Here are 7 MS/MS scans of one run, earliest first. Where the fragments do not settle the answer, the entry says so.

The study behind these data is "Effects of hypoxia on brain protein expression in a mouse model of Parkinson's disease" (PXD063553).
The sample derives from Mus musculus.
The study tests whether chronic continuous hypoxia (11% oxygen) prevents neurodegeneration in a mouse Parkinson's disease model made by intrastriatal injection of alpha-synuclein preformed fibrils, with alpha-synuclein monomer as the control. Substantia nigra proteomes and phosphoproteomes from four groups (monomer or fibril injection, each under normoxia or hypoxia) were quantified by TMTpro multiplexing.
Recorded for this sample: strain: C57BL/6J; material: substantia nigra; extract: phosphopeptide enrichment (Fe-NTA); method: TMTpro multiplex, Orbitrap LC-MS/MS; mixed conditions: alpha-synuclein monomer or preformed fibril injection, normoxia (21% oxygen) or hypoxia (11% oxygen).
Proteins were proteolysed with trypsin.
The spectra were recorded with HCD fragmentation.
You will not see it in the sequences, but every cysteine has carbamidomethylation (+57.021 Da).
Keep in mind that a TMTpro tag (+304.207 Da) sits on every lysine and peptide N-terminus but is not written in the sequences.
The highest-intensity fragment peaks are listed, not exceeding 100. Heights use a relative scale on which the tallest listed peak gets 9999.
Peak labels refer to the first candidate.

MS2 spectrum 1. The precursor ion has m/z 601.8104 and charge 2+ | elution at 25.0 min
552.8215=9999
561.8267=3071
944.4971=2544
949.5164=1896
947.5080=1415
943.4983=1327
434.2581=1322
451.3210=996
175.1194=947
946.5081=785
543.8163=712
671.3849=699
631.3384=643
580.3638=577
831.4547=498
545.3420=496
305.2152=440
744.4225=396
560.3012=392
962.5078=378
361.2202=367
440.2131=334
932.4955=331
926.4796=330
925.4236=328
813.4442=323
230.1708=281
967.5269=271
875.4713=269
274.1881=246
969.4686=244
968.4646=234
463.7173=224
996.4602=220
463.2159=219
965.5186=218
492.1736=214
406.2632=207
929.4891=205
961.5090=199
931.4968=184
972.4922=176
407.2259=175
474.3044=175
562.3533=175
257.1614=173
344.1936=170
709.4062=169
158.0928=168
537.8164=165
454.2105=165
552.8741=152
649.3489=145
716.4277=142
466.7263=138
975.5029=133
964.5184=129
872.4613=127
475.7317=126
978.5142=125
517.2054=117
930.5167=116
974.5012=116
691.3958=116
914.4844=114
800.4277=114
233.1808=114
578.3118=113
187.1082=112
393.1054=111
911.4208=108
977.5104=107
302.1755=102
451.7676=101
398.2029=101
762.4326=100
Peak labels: 175.1194 [y1 +R] | 274.1881 [y2 +V] | 361.2202 [y3 +S] | 474.3044 [y4 +L] | 545.3420 [y5 +A] | 434.2581 [b1 +E] | 158.0928 [y1-NH3] | 257.1614 [y2-NH3] | 344.1936 [y3-NH3] | 671.3849 [y7-H3PO4] | 560.3012 [b3-H3PO4] | 631.3384 [b4-H3PO4] | 744.4225 [b5-H3PO4] | 831.4547 [b6-H3PO4] | 911.4208 [b6-H2O] | 930.5167 [b7-H3PO4] | 406.2632 [a1] | 552.8215 [precursor-H3PO4++] | 187.1082 [internal SV] | 305.2152 [whole tag]
First choice: EGS(+79.97)ALSVR 98%
Modifications: phosphorylation on S3
Formula: C41[13C]7H85N12[15N]2O19P
Calculated monoisotopic mass: 1201.6029 Da
Bonds covered: 6 of 7
Species: Mus musculus
Precursor neutral mass: 1201.606 Da
Order not fixed by the main ion series: G2-S3

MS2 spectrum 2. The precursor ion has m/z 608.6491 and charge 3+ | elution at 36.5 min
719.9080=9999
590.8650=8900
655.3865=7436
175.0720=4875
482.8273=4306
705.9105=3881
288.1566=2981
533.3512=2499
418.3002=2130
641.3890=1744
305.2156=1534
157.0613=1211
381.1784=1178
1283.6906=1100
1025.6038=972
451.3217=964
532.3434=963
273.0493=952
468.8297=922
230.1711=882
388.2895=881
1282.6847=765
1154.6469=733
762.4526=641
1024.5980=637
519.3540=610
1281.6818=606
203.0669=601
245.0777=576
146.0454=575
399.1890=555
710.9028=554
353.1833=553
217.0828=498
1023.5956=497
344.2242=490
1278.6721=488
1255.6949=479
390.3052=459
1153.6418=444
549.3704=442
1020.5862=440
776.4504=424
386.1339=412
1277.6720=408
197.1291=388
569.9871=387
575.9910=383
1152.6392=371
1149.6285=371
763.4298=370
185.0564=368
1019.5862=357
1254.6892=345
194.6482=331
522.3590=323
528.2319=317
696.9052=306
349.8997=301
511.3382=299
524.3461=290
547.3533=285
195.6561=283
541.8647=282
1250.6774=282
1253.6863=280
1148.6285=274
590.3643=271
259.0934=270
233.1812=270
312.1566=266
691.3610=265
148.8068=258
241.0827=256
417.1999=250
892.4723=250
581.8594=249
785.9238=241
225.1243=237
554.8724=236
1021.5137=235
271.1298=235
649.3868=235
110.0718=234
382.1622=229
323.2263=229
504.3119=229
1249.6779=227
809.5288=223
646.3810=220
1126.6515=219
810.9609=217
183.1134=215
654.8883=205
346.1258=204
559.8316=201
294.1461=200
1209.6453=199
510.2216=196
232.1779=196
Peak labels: 273.0493 [y2 +S(+79.97)S] | 386.1339 [y3 +I] | 418.3002 [b1 +L] | 532.3434 [b2 +N] | 482.8273 [b3++ +K] | 533.3512 [b4++ +T] | 590.8650 [b5++ +D] | 655.3865 [b6++ +E] | 719.9080 [b7++ +E] | 776.4504 [b8++ +I] | 175.0720 [y2-H3PO4] | 288.1566 [y3-H3PO4] | 417.1999 [y4-H3PO4] | 524.3461 [b4-H2O++] | 581.8594 [b5-H2O++] | 646.3810 [b6-H2O++] | 710.9028 [b7-H2O++] | 810.9609 [b9-H3PO4++] | 390.3052 [a1] | 575.9910 [precursor-H3PO4+++] | 217.0828 [internal TD] | 241.0827 [internal EE-H2O] | 245.0777 [internal DE] | 259.0934 [internal EE] | 346.1258 [internal TDE] | 547.3533 [internal NK] | 649.3868 [internal KTD] | 763.4298 [internal NKTD] | 305.2156 [whole tag]
First choice: LNKTDEEIS(+79.97)S 80% or LNKTDEEISS(+79.97) 20%
Positional isomers that this scan does not fully resolve.
Species: Mus musculus
Precursor neutral mass: 1822.925 Da

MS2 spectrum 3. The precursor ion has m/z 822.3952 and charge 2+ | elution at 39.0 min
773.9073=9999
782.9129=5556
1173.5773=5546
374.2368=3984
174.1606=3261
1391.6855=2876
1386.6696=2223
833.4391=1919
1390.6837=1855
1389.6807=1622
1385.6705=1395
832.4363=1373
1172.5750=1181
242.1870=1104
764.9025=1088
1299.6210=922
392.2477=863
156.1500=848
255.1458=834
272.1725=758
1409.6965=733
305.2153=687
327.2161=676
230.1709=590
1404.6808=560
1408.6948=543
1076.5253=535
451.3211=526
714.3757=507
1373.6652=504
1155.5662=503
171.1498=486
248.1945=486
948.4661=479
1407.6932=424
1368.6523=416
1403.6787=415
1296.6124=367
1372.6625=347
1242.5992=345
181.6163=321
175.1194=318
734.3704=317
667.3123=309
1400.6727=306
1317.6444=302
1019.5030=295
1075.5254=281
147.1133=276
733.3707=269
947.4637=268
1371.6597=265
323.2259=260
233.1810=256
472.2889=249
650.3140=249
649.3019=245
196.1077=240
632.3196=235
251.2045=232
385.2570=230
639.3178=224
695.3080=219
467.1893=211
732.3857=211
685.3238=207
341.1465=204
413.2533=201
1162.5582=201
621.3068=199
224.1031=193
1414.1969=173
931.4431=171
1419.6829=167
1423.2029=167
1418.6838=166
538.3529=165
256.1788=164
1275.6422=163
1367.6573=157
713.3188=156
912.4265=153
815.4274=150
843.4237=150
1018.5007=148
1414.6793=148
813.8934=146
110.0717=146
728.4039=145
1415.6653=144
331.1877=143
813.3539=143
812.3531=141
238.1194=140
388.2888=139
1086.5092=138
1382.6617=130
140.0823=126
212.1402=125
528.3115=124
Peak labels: 175.1194 [y1 +R] | 272.1725 [y2 +P] | 385.2570 [y3 +L] | 472.2889 [y4 +S] | 632.3196 [y5 +C] | 733.3707 [y6 +T] | 832.4363 [y7 +V] | 947.4637 [y8 +D] | 1018.5007 [y9 +A] | 1075.5254 [y10 +G] | 1172.5750 [y11 +P] | 812.3531 [b5] | 255.1458 [y2-NH3] | 528.3115 [b3-H3PO4] | 714.3757 [b5-H3PO4] | 305.2153 [whole tag] | 813.3539 [b5 isotope]
First choice: S(+79.97)PGADVTCSLPR 90%
Modifications: phosphorylation on S1
Formula: C59[13C]7H112N17[15N]2O25PS
Calculated monoisotopic mass: 1642.7711 Da
Bonds covered: 11 of 11
Species: Mus musculus
Precursor neutral mass: 1642.776 Da
Order not fixed by the main ion series: none

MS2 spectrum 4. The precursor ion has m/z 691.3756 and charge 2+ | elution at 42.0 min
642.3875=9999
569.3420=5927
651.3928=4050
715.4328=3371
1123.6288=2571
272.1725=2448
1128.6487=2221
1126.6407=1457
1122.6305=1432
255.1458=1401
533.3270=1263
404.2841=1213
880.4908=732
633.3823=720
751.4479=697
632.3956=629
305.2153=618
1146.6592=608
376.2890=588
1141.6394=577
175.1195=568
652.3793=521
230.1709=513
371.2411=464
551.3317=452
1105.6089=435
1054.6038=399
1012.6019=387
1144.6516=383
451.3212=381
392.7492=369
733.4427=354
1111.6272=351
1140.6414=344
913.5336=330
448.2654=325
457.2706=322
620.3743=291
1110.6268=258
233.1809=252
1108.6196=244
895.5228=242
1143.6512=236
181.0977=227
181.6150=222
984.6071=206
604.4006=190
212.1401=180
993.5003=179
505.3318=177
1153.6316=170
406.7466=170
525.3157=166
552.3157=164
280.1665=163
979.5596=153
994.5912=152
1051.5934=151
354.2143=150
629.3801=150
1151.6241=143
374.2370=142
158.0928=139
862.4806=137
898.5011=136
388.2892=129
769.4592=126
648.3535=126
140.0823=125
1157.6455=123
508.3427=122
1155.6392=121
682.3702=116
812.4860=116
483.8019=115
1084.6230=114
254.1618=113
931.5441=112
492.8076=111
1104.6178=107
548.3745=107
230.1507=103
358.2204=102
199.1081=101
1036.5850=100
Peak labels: 175.1195 [y1 +R] | 272.1725 [y2 +P] | 371.2411 [y3 +V] | 569.3420 [y5 +PT] | 404.2841 [b1 +V] | 533.3270 [b2 +E] | 632.3956 [b3 +V] | 158.0928 [y1-NH3] | 254.1618 [y2-H2O] | 255.1458 [y2-NH3] | 354.2143 [y3-NH3] | 551.3317 [y5-H2O] | 552.3157 [y5-NH3] | 652.3793 [y6-H3PO4] | 751.4479 [y7-H3PO4] | 880.4908 [y8-H3PO4] | 715.4328 [b4-H3PO4] | 812.4860 [b5-H3PO4] | 913.5336 [b6-H3PO4] | 993.5003 [b6-H2O] | 1012.6019 [b7-H3PO4] | 376.2890 [a1] | 505.3318 [a2] | 604.4006 [a3] | 642.3875 [precursor-H3PO4++] | 682.3702 [precursor-H2O++] | 181.0977 [internal PT-H2O] | 199.1081 [internal PT] | 305.2153 [whole tag]
First choice: VEVT(+79.97)PTVPR 99%
Modifications: phosphorylation on T4
Formula: C52[13C]7H102N13[15N]2O20P
Calculated monoisotopic mass: 1380.7339 Da
Bonds covered: 7 of 8
Species: Mus musculus
Precursor neutral mass: 1380.737 Da
Order not fixed by the main ion series: P5-T6

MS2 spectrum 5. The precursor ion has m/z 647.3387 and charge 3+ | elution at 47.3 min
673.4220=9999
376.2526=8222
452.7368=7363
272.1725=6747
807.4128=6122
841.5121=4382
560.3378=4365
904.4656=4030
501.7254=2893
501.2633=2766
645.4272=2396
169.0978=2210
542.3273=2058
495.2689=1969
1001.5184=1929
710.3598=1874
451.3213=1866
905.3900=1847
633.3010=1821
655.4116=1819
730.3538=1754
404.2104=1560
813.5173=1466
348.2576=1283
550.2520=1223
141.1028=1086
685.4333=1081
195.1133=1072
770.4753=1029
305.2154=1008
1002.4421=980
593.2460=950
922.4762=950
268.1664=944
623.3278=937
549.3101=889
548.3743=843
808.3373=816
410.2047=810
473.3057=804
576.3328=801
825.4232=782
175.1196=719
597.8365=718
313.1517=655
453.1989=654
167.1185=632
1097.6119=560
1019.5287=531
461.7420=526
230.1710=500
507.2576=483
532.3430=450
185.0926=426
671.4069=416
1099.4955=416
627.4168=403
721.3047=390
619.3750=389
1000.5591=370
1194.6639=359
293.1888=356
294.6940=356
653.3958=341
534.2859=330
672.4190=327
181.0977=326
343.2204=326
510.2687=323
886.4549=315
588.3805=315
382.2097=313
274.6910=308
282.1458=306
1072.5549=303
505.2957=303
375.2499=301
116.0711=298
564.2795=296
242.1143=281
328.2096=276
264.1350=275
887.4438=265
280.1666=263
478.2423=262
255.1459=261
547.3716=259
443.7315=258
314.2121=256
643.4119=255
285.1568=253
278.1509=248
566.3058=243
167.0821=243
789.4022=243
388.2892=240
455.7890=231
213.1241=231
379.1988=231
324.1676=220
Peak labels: 175.1196 [y1 +R] | 272.1725 [y2 +P] | 593.2460 [y5 +PGS(+79.97)] | 721.3047 [y7 +GA] | 808.3373 [y8 +S] | 905.3900 [y9 +P] | 453.1989 [y9++] | 1002.4421 [y10 +P] | 501.7254 [y10++] | 1099.4955 [y11 +P] | 550.2520 [y11++] | 376.2526 [b1 +A] | 473.3057 [b2 +P] | 560.3378 [b3 +S] | 673.4220 [b4 +L] | 770.4753 [b5 +P] | 841.5121 [b6 +A] | 255.1459 [y2-NH3] | 495.2689 [y5-H3PO4] | 566.3058 [y6-H3PO4] | 623.3278 [y7-H3PO4] | 710.3598 [y8-H3PO4] | 807.4128 [y9-H3PO4] | 404.2104 [y9-H3PO4++] | 904.4656 [y10-H3PO4] | 452.7368 [y10-H3PO4++] | 1001.5184 [y11-H3PO4] | 501.2633 [y11-H3PO4++] | 1072.5549 [y12-H3PO4] | 542.3273 [b3-H2O] | 655.4116 [b4-H2O] | 348.2576 [a1] | 532.3430 [a3] | 645.4272 [a4] | 813.5173 [a6] | 141.1028 [internal PA-CO] | 167.0821 [internal PS-H2O] | 167.1185 [internal PP-CO] | 169.0978 [internal PA] | 185.0926 [internal PS] | 195.1133 [internal PP] | 242.1143 [internal PSG] | 264.1350 [internal PPS-H2O] | 282.1458 [internal PPS] | 313.1517 [internal PSGA] | 379.1988 [internal PPPS] | 410.2047 [internal PPSGA] | 507.2576 [internal PPPSGA] | 305.2154 [whole tag]
First choice: APSLPAPPPSGAPGS(+79.97)PR 99%
Modifications: phosphorylation on S15
Formula: C77[13C]7H136N21[15N]2O27P
Calculated monoisotopic mass: 1938.9889 Da
Bonds covered: 13 of 16
Species: Mus musculus
Precursor neutral mass: 1938.994 Da
Order not fixed by the main ion series: G11-A12, P13-S15

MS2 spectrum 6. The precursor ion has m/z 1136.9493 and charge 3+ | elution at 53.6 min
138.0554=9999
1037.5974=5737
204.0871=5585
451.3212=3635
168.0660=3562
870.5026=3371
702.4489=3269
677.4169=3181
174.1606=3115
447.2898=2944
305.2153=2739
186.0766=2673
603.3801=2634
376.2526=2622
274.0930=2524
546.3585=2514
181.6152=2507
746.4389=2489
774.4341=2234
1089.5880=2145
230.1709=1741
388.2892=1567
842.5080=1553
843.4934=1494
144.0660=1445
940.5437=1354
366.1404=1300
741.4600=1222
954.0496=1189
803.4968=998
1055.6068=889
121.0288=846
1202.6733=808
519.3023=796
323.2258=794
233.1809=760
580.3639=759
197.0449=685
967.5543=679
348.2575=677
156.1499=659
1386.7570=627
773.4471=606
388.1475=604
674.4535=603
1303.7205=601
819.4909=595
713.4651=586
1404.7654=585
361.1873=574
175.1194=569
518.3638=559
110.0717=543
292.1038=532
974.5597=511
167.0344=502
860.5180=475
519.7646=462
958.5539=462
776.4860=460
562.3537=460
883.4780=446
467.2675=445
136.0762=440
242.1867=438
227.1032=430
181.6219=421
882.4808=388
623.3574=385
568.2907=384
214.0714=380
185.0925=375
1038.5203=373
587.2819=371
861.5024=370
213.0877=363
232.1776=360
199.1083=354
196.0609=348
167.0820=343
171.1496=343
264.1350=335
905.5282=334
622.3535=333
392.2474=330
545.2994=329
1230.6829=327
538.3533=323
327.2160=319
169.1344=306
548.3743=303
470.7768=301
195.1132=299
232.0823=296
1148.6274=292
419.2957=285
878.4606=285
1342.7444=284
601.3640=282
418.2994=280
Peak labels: 451.3212 [y1 +K] | 580.3639 [y2 +E] | 677.4169 [y3 +P] | 1038.5203 [y6 +PPS(+79.97)] | 519.7646 [y6++] | 568.2907 [y7++ +P] | 376.2526 [b1 +A] | 447.2898 [b2 +A] | 546.3585 [b3 +V] | 603.3801 [b4 +G] | 702.4489 [b5 +V] | 803.4968 [b6 +T] | 860.5180 [b7 +G] | 974.5597 [b8 +N] | 1089.5880 [b9 +D] | 1202.6733 [b10 +I] | 1303.7205 [b11 +T] | 1404.7654 [b12 +T] | 562.3537 [y2-H2O] | 746.4389 [y4-H3PO4] | 843.4934 [y5-H3PO4] | 940.5437 [y6-H3PO4] | 470.7768 [y6-H3PO4++] | 1037.5974 [y7-H3PO4] | 519.3023 [y7-H3PO4++] | 905.5282 [y11-H3PO4++] | 954.0496 [y12-H3PO4++] | 842.5080 [b7-H2O] | 1386.7570 [b12-H2O] | 348.2575 [a1] | 419.2957 [a2] | 518.3638 [a3] | 674.4535 [a5] | 195.1132 [internal PP] | 199.1083 [internal TP] | 227.1032 [internal EP] | 388.1475 [internal TGND] | 741.4600 [internal PPNK] | 773.4471 [internal PNKE] | 870.5026 [internal PPNKE] | 967.5543 [internal PPNKEP] | 305.2153 [whole tag]
First choice: AAVGVTGNDITTPPNKEPPPS(+79.97)PEK 99%
Modifications: phosphorylation on S21
Formula: C129[13C]21H246N31[15N]6O49P
Calculated monoisotopic mass: 3407.8159 Da
Bonds covered: 17 of 23
Species: Mus musculus
Precursor neutral mass: 3407.826 Da
Order not fixed by the main ion series: P13-E17, P19-S21

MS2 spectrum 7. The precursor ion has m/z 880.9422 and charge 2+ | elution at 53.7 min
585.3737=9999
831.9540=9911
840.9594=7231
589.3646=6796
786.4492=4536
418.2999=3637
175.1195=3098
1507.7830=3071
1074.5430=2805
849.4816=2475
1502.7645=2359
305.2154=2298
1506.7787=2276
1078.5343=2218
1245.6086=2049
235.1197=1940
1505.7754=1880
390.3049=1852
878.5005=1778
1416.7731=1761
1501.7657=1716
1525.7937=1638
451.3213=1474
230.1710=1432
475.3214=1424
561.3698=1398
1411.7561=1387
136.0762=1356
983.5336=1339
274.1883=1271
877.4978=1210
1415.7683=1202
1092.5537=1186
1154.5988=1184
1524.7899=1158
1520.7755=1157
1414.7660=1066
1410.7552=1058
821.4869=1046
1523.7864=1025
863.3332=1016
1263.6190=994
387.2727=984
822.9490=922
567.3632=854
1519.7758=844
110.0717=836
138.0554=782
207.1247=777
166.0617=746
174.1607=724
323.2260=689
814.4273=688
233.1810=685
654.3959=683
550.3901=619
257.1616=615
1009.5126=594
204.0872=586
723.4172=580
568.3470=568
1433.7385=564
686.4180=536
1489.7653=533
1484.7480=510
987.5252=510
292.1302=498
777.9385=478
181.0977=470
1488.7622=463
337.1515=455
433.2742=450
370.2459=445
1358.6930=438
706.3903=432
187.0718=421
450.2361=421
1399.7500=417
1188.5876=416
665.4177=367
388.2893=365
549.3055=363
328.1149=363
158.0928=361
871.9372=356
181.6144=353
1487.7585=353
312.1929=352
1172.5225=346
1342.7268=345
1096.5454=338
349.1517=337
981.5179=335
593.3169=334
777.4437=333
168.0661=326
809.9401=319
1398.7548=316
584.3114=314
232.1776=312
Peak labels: 175.1195 [y1 +R] | 274.1883 [y2 +V] | 387.2727 [y3 +L] | 585.3737 [y5 +PT] | 1172.5225 [y9] | 418.2999 [b1 +L] | 475.3214 [b2 +G] | 589.3646 [b3 +N] | 686.4180 [b4 +P] | 849.4816 [b5 +Y] | 1009.5126 [b6 +C] | 158.0928 [y1-NH3] | 257.1616 [y2-NH3] | 370.2459 [y3-NH3] | 567.3632 [y5-H2O] | 568.3470 [y5-NH3] | 654.3959 [y6-H3PO4] | 814.4273 [y7-H3PO4] | 1074.5430 [y9-H3PO4] | 1188.5876 [y10-H3PO4] | 1245.6086 [y11-H3PO4] | 1078.5343 [b7-H3PO4] | 390.3049 [a1] | 561.3698 [a3] | 821.4869 [a5] | 981.5179 [a6] | 831.9540 [precursor-H3PO4++] | 871.9372 [precursor-H2O++] | 312.1929 [internal PTL] | 136.0762 [immonium Y] | 305.2154 [whole tag]
First choice: LGNPYCS(+79.97)PTLVR 99%
Modifications: phosphorylation on S7
Formula: C68[13C]7H123N18[15N]2O24PS
Calculated monoisotopic mass: 1759.8653 Da
Bonds covered: 10 of 11
Species: Mus musculus
Precursor neutral mass: 1759.870 Da
Order not fixed by the main ion series: P8-T9